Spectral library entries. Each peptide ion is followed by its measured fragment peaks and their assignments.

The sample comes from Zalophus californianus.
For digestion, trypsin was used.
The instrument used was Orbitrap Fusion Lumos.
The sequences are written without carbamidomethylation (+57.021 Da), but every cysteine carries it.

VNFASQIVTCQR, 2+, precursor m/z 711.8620
101.071;39 <imm Q>
120.081;140 <imm F>
169.098;85
173.093;32
175.120;134 <y1>
185.130;40
186.125;70 <a2>
191.119;55 <FA-CO internal>
197.093;123 <b2-NH3>
213.161;40 <IV internal>
214.120;828 <b2>
216.099;83 <SQ internal>
219.114;67 <FA internal>
226.120;70
227.177;31
234.125;95 <NF-CO internal>
242.153;28 <QI internal>
244.131;60
256.168;119
262.120;121 <NF internal>
268.167;23
282.183;34
284.199;29
286.153;49 <y2-NH3>
287.137;29 <ASQ internal>
288.136;24
297.158;89
298.214;61
299.211;25
303.180;60 <y2>
315.168;95
316.130;28
327.205;86
329.185;39 <SQI internal>
333.158;93 <NFA internal>
339.205;46
341.258;23
342.182;36
344.162;24 <b3-NH3>
355.237;39
361.190;315 <b3>
368.197;64
369.252;57
383.232;49
386.206;69
387.206;88
395.266;26
402.180;26
410.243;121
415.202;28 <b4-NH3>
416.195;37
423.300;26
426.275;38
428.253;83 <SQIV internal>
432.225;44 <b4>
434.205;28 <FASQ internal>
440.253;57
446.184;63 <y3-NH3>
454.269;45
463.211;146 <y3>
467.266;40
468.322;37
471.294;25
481.281;109
482.292;34
485.273;37
499.290;88
509.310;45
511.293;129
523.327;58
527.321;33
531.225;25
541.340;32
547.234;56 <y4-NH3>
551.359;25
553.338;28
564.260;470 <y4>
580.348;36
582.330;58
594.365;62
622.393;29
629.307;24 <b6-H2O>
646.304;33 <y5-NH3>
647.317;30 <b6>
663.328;669 <y5>
693.422;27
714.377;23
760.389;25
776.412;483 <y6>
887.446;94 <y7-NH3>
904.472;353 <y7>
956.474;27
973.494;43 <y8-H2O>
974.480;80 <y8-NH3>
991.503;999 <y8>
1044.530;47 <y9-H2O>
1062.541;605 <y9>
1209.611;327 <y10>
1324.657;27
1334.613;61
Estimated confidence: near certain, 99%

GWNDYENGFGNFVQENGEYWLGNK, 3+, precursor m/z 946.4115
101.071;130 <imm Q>
102.055;74 <imm E>
110.071;115
120.081;999 <imm F>
129.102;464 <y1-H2O>
130.065;236
130.086;80 <y1-NH3>
132.081;156
133.043;63
136.076;567 <imm Y>
147.113;206 <y1>
159.078;61
159.092;568 <imm W>
169.097;53
170.060;89
171.113;54 <LG internal>
172.072;175 <NG internal>
173.128;54
175.119;198
177.103;102
183.113;76
187.087;137
187.144;104
198.088;102
201.124;116
202.083;60 <ND-CO internal>
204.135;85
215.139;125
216.114;196 <a2>
219.149;60
221.130;56
226.082;57
226.119;111
227.103;66
228.135;105 <VQ internal>
230.077;72 <ND internal>
240.100;64 <QE-H2O internal>
244.109;327 <b2>
244.167;82
249.123;72
258.111;71 <QE internal>
261.157;146 <y2>
274.119;125
283.141;121
288.136;66
292.131;63
301.118;84 <ENG internal>
301.188;396
318.178;571 <y3>
319.141;170 <NGF internal>
335.173;69
350.145;139
371.136;64
385.153;53
387.198;77
412.149;105
431.263;437 <y4>
456.152;62 <b4-NH3>
460.268;86
473.182;97 <b4>
524.161;60
540.207;59
541.193;72
575.227;79
591.221;60
608.256;63
609.304;85
617.343;293 <y5>
620.245;61
623.332;70
637.268;67
640.346;115
704.251;63
732.478;59
748.283;82
754.367;62
780.406;234 <y6>
787.417;92
862.322;54
890.327;75
900.499;112
909.450;65 <y7>
917.437;118
966.472;176 <y8>
1013.581;76
1049.571;79
1080.508;295 <y9>
1082.541;54
1151.585;57
1192.542;83 <y10-NH3>
1195.534;113
1209.557;127 <y10>
1262.669;56
1274.682;106
1282.568;242
1320.598;153 <y11-NH3>
1337.631;120
1429.642;165
1436.698;70 <y12>
1530.694;139
Estimated confidence: near certain, 98%

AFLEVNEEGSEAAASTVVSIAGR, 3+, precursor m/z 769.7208
101.071;42
102.055;90 <imm E>
110.072;41
115.087;29 <AA-CO internal>
120.081;189 <imm F>
129.103;61
133.043;31
136.076;80
143.082;53 <AA internal>
143.119;36
158.093;43 <y1-NH3>
159.093;31
171.077;33
171.113;29
173.129;66 <TV-CO internal>
175.120;145 <y1>
183.114;35 <TV-H2O internal>
191.119;255 <a2>
199.072;67 <SE-H2O internal>
201.088;35 <EA internal>
201.125;86 <TV internal>
212.105;26
214.120;30 <VN internal>
215.115;35 <y2-NH3>
215.140;32 <LE-CO internal>
217.083;35 <SE internal>
219.114;356 <b2>
224.104;29
232.142;108 <y2>
243.136;140 <LE internal>
244.094;73 <NE internal>
256.095;41
261.161;33 <FL internal>
270.146;49
282.183;33
286.153;74 <y3-NH3>
287.178;26
301.190;26
303.180;157 <y3>
332.199;184 <b3>
342.205;44 <LEV internal>
343.158;36
373.138;44 <NEE internal>
385.138;30
390.205;41 <FLE internal>
416.265;159 <y4>
430.160;27 <NEEG internal>
433.248;48 <a4>
456.176;29
461.243;206 <b4>
472.207;29 <EVNE internal>
503.297;510 <y5>
532.316;51 <a5>
560.312;182 <b5>
594.272;48
602.367;999 <y6>
603.271;29
628.226;61
638.793;72
646.236;46
674.339;42
674.813;27
701.435;439 <y7>
717.277;38
727.295;33
745.302;28
786.371;39 <b7-NH3>
788.317;29
802.483;348 <y8>
803.387;31
853.494;162
859.357;26
871.503;36 <y9-H2O>
883.501;38
889.516;576 <y9>
915.420;28 <b8-NH3>
924.530;63
932.444;59 <b8>
942.539;49 <y10-H2O>
947.500;38
960.553;371 <y10>
984.553;48
989.463;48 <b9>
995.564;49
1013.579;41 <y11-H2O>
1031.590;207 <y11>
1040.474;27
1048.551;48
1058.482;65 <b10-H2O>
1066.604;43
1076.490;41 <b10>
1084.610;30 <y12-H2O>
1102.627;102 <y12>
1187.533;67 <b11-H2O>
1205.539;97 <b11>
1231.660;30
1259.559;26 <b12-NH3>
1276.578;66 <b12>
1339.706;25
1375.723;40 <y15>
Estimated confidence: near certain, 99%

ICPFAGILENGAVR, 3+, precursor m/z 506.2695
101.071;35
102.055;43 <imm E>
115.087;39
119.082;319
120.081;104 <imm F>
127.087;60
131.118;48
136.076;51
155.082;107
158.093;33 <y1-NH3>
169.134;229
175.120;249 <y1>
185.093;34
195.077;66
197.129;74
201.124;50
212.104;25
213.088;52
215.140;55
217.135;84
226.156;66
230.114;289
235.109;30
243.110;29 <NGA internal>
243.135;28
245.129;69
246.130;33 <a2>
253.167;53
254.151;61
257.163;35 <y2-NH3>
258.109;26
274.123;57 <b2>
274.189;53 <y2>
277.120;28
297.193;41
298.178;93
305.162;74
306.697;48
314.152;31
315.205;30
316.167;62 <PFA internal>
332.162;26
335.207;81
337.189;31
342.133;31
349.202;80
354.215;38
355.200;56
359.159;156
373.189;95 <PFAG internal>
374.187;36
375.215;26
383.734;62
384.222;53
388.152;76
390.215;30
391.219;43
392.194;44
397.732;36
402.248;125 <y4>
405.172;49
428.148;52
433.269;45
458.274;63
476.196;28 <CPFA internal>
476.265;29
486.273;84 <PFAGI internal>
488.265;122
489.249;236
497.299;25
497.791;95
499.268;33 <y5-NH3>
516.291;294 <y5>
527.295;202
533.220;31
584.317;63
599.358;31 <PFAGIL internal>
612.385;217
618.309;82
627.324;55 <y6-H2O>
628.312;92 <y6-NH3>
640.380;196
645.334;350 <y6>
646.313;231
669.406;67
680.376;29
681.371;38
697.401;999
709.365;38
731.399;35
741.388;52
758.418;192 <y7>
759.403;146
760.396;31
780.434;34
865.528;522
881.471;38
893.522;411
928.522;39 <y9>
999.559;63 <y10>
Estimated confidence: near certain, 99%

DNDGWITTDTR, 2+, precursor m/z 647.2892
110.072;13
112.087;13 <imm R-NH3>
120.081;16
129.103;13
130.066;28
132.081;21
133.043;15
136.076;15
143.046;36
158.093;32 <y1-NH3>
159.092;283 <imm W>
170.059;18
175.120;116 <y1>
185.057;110
187.088;29
195.041;55
197.129;13 <IT-H2O internal>
202.083;56 <a2>
212.068;68 <b2-H2O>
213.052;66 <b2-NH3>
215.140;26 <IT internal>
216.114;19 <GW-CO internal>
217.083;24 <TD internal>
230.078;187 <b2>
232.142;32
238.084;23
240.063;17
242.078;12
244.110;59 <GW internal>
256.094;21
258.157;18 <y2-H2O>
259.142;65 <y2-NH3>
268.058;20
270.074;21
272.178;27
273.121;14
276.168;999 <y2>
279.074;21
287.101;19 <NDG internal>
297.085;26
300.120;12 <TTD-H2O internal>
310.069;39
313.130;14
315.095;44
318.132;19 <TTD internal>
321.085;24
327.096;33 <b3-H2O>
328.080;66 <b3-NH3>
339.096;47
341.126;24
345.106;83 <b3>
356.159;14
357.108;27
359.138;49 <DGW internal>
363.100;12
367.091;46
371.137;23
374.169;38 <y3-NH3>
384.118;23 <b4-H2O>
385.102;103 <b4-NH3>
391.196;51 <y3>
402.128;77 <b4>
412.113;13
428.161;14
429.140;15
438.145;14
456.156;17
457.207;12
475.218;30 <y4-NH3>
486.165;34
492.244;99 <y4>
498.164;12
507.166;25
508.155;14
525.177;87
526.166;44
532.256;12
542.203;41
543.188;94
549.265;33
553.173;27
558.256;13
560.214;77 <a5>
570.197;14 <b5-H2O>
571.182;35 <b5-NH3>
575.280;25 <y5-H2O>
576.268;36 <y5-NH3>
588.209;47 <b5>
593.292;583 <y5>
662.350;30
688.366;41 <y6-H2O>
689.354;30 <y6-NH3>
706.376;725 <y6>
892.456;175 <y7>
905.456;15
931.468;14 <y8-H2O>
949.478;264 <y8>
1046.491;15 <y9-H2O>
1064.505;128 <y9>
1189.519;19
Estimated confidence: near certain, 99%